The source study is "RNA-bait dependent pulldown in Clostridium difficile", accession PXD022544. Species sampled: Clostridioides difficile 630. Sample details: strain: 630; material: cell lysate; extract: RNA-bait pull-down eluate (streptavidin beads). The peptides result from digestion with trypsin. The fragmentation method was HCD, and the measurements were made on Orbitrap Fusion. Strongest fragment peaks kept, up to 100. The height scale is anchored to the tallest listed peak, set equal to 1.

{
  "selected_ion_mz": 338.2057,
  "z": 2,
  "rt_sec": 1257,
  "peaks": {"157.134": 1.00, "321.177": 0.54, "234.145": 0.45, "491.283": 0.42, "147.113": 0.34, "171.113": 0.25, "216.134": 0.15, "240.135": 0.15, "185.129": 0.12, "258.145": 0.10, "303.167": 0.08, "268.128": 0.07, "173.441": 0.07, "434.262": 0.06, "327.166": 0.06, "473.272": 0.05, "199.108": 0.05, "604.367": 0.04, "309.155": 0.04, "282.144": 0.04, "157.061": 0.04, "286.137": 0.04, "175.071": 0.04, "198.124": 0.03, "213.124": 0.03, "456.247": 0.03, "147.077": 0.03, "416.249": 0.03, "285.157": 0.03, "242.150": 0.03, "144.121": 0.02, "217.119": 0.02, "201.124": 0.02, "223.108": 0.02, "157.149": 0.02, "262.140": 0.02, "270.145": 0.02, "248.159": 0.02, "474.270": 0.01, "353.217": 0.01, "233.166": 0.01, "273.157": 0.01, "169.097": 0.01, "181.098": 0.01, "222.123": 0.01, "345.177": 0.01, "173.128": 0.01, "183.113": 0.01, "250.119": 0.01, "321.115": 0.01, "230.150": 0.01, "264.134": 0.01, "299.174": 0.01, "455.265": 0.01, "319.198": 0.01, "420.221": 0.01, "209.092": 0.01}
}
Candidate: ALGLSSK
Confidence: 0.99
Close rivals: none close
PTMs: none; Chemical formula: C29H54N8O10; Monoisotopic mass: 674.3963 Da; Precursor mass error: +0.8 ppm; Intensity explained: 83%; Bond coverage: 6 of 6; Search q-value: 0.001; Source protein: Putative pyruvate, phosphate dikinase regulatory protein (CD630_24110, Q181Z6); Protein positions: 215-221; Order not fixed by the main ion series: none
Identified fragments: 147.077 internal SS-CO; 147.113 y_1; 157.061 internal SS-H2O; 157.134 a_2; 171.113 internal LG; 173.128 internal LS-CO; 175.071 internal SS; 183.113 internal LS-H2O; 185.129 b_2; 201.124 internal LS; 216.134 y_2-H2O; 217.119 y_2-NH3; 234.145 y_2; 240.135 internal GLS-H2O; 242.150 b_3; 258.145 internal GLS; 303.167 y_3-H2O; 321.177 y_3; 345.177 internal GLSS; 416.249 y_4-H2O; 434.262 y_4; 473.272 y_5-H2O; 491.283 y_5; 604.367 y_6